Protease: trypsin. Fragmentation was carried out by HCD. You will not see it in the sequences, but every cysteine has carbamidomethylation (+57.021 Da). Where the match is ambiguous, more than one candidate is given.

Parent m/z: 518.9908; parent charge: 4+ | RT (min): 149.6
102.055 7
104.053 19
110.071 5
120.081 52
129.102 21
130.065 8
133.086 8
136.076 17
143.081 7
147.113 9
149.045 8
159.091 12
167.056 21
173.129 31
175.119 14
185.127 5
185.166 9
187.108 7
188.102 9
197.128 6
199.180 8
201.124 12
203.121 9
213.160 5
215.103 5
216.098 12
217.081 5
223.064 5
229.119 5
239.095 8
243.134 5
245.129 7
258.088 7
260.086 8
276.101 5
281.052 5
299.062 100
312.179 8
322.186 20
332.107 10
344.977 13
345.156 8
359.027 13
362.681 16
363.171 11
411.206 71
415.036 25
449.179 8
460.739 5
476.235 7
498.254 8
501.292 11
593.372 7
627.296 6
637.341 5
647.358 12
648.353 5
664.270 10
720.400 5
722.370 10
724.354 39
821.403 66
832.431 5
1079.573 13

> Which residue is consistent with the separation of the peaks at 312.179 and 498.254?
The residue mass of tryptophan (W) is 186.079, which matches the gap of 186.075.

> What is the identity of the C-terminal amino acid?
Arginine, symbol R.

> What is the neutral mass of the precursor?
2071.934 Da, where the mass equals 4 times (m/z − 1.00728).

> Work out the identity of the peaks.
102.055 is Imm-E, 104.053 is Imm-M, 110.071 is Imm-H, 120.081 is Imm-F, 159.091 is Imm-W, 175.119 is y1, 187.108 is int. DV-CO, 188.102 is a2, 197.128 is int. VP, 215.103 is int. DV, 216.098 is b2, 260.086 is int. DGS, 276.101 is int. GSM, 312.179 is y2, 345.156 is b3-H2O, 362.681 is y5++, 363.171 is b3, 411.206 is y6++, 449.179 is int. FWD, 460.739 is y7++, 498.254 is y3, 627.296 is y4, 664.270 is b5, 724.354 is y5, 821.403 is y6

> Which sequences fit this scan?
NTFWDVDGSMVPPEWHR - 0.99

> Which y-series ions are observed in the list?
y1, y2, y3, y4, y5, y6 and y7.